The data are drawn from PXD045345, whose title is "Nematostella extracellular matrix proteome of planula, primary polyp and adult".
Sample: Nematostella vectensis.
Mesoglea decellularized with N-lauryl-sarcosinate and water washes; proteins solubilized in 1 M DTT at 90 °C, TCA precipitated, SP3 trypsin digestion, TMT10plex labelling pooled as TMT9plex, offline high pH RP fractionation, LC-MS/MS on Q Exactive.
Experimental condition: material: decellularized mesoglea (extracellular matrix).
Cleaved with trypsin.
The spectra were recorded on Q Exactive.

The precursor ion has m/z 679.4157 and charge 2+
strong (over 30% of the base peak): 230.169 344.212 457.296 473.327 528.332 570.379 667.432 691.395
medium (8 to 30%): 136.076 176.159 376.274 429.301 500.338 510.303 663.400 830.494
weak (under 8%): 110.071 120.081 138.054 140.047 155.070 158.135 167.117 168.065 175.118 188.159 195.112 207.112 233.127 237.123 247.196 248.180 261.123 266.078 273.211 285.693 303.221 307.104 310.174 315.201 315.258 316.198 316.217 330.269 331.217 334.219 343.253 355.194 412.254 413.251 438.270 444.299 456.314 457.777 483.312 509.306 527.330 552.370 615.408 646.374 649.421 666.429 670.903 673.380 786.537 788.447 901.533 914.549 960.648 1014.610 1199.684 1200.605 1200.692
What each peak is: 376.274 [y1 +K(tmt)] | 473.327 [y2 +P] | 570.379 [y3 +P] | 667.432 [y4 +P] | 334.219 [y4++] | 830.494 [y5 +Y] | 901.533 [y6 +A] | 1014.610 [y7 +L] | 344.212 [b1 +(tmt)-N] | 457.296 [b2 +L] | 528.332 [b3 +A] | 691.395 [b4 +Y] | 788.447 [b5 +P] | 552.370 [y3-H2O] | 649.421 [y4-H2O] | 673.380 [b4-H2O] | 316.217 [a1] | 429.301 [a2] | 500.338 [a3] | 663.400 [a4] | 670.903 [precursor-NH3++] | 167.117 [int PP-CO] | 195.112 [int PP] | 233.127 [int YP-CO] | 261.123 [int YP] | 136.076 [immonium Y] | 230.169 [cleaved tag]
Peptide: (tmt)-NLAYPPPK(tmt) (0.99)
Calculated mass: 1356.8171 Da | Error: -0.2 ppm | Backbone bonds with an ion: 7 of 7 | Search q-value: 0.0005 | Protein: Tyrosine--tRNA ligase (NEMVEDRAFT_v1g217910, A7SV20) | Taxon: Nematostella vectensis